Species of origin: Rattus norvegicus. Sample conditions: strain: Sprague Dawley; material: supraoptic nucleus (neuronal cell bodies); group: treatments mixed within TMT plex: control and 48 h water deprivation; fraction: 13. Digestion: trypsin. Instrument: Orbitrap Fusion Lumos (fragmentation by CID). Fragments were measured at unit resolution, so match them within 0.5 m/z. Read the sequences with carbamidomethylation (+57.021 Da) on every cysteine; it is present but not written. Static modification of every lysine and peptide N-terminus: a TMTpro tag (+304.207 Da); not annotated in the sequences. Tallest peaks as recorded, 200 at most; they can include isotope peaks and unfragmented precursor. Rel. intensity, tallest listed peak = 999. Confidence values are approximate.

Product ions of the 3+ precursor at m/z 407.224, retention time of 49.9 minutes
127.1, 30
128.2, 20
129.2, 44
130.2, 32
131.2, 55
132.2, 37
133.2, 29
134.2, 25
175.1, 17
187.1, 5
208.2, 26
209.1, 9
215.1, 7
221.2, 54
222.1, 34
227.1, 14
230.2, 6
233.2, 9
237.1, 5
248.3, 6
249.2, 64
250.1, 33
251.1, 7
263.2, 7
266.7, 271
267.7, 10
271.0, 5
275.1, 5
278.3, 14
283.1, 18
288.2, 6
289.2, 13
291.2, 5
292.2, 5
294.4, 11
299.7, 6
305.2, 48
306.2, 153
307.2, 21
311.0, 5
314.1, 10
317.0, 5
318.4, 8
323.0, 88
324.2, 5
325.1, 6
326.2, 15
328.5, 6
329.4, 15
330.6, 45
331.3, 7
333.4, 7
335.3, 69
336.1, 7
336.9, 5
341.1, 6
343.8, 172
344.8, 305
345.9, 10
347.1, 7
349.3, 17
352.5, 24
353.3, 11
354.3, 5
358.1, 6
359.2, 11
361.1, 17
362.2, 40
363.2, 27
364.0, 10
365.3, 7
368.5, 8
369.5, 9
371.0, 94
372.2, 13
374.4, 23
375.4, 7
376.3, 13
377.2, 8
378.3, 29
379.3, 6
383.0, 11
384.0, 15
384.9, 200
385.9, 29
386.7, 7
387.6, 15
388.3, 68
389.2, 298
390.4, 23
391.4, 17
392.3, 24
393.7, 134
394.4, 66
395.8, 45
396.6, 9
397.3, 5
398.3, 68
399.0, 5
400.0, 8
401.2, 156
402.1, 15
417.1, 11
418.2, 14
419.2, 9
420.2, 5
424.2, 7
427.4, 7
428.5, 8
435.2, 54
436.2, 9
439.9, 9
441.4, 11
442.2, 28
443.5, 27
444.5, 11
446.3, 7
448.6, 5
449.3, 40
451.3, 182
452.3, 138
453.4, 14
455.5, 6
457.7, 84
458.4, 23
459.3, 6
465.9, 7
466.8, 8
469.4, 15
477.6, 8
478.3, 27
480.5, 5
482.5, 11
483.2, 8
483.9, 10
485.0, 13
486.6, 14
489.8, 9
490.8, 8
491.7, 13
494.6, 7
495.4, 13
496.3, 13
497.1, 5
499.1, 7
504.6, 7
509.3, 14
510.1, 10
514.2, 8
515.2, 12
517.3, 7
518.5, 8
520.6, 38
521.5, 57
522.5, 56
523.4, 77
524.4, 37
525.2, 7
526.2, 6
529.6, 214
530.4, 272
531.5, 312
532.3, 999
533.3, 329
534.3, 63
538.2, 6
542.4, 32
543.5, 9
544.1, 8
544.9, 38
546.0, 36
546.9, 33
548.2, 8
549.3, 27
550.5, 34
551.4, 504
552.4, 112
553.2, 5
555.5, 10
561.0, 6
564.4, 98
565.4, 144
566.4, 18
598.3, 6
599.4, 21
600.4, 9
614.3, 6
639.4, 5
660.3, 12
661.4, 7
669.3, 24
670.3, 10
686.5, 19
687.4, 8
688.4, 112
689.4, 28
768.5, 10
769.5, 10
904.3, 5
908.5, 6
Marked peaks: 306.2 [y2] | 435.2 [y3] | 532.3 [y4] | 266.7 [y4++] | 669.3 [y5] | 335.3 [y5++] | 384.9 [y6++] | 551.4 [b2] | 688.4 [b3] | 344.8 [b3++] | 393.7 [b4++] | 457.7 [b5++] | 401.2 [p-H2O+++] | 436.2 [y3 13C] | 533.3 [y4 13C] | 552.4 [b2 13C] | 670.3 [y5 13C] | 689.4 [b3 13C]
First choice: FVHPEMR (prob. 0.99)
Share of listed intensity explained: 42%
Bond coverage: 5 of 6
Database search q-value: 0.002
Organism: Rattus norvegicus
Stretches of unproven order: M6-R7